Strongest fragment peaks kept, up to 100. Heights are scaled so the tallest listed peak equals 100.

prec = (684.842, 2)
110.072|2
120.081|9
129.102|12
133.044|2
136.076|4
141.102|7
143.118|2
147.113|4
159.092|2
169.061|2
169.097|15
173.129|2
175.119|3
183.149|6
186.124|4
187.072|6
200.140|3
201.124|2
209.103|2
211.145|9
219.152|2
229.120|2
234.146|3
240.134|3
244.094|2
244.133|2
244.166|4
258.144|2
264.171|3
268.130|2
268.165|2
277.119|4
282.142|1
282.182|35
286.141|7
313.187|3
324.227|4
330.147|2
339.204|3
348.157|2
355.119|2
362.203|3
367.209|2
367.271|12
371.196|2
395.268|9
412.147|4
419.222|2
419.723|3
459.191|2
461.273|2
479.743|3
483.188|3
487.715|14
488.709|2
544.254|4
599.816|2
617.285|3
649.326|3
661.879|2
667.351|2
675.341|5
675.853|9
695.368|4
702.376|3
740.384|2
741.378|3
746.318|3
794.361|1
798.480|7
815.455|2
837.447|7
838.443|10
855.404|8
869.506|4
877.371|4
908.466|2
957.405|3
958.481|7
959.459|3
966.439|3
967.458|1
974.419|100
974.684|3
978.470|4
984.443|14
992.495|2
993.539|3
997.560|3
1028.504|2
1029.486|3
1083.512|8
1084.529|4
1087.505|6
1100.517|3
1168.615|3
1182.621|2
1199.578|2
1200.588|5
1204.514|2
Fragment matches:
110.072 → imm(H)
141.102 → a_2
169.097 → b_2
175.119 → y_1
183.149 → internal PL-CO
211.145 → internal PL
264.171 → b_3-H2O
282.182 → b_3
324.227 → internal PLI
367.271 → a_4
395.268 → b_4
487.715 → y_8^2
544.254 → y_9^2
617.285 → y_5
649.326 → y_11^2
877.371 → y_7
974.419 → y_8
1087.505 → y_9
1200.588 → y_10
Best candidate: APLIPMEHCTTR (0.99)
Formula: C58H97N17O17S2 | Calculated mass: 1367.6690 Da | Intensity explained: 46% | Bonds covered: 7 of 11 | Neutral mass: 1367.669 Da

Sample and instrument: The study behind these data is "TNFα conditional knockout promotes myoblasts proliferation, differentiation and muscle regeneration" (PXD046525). Taxonomy: Mus musculus. Sample conditions: material: primary myoblasts; genotype: floxed control (Tnf flox); time: 2 days differentiation; extract: cytoplasmic protein fraction. Cleaved with trypsin. Data were collected with HCD fragmentation on Orbitrap Exploris 480.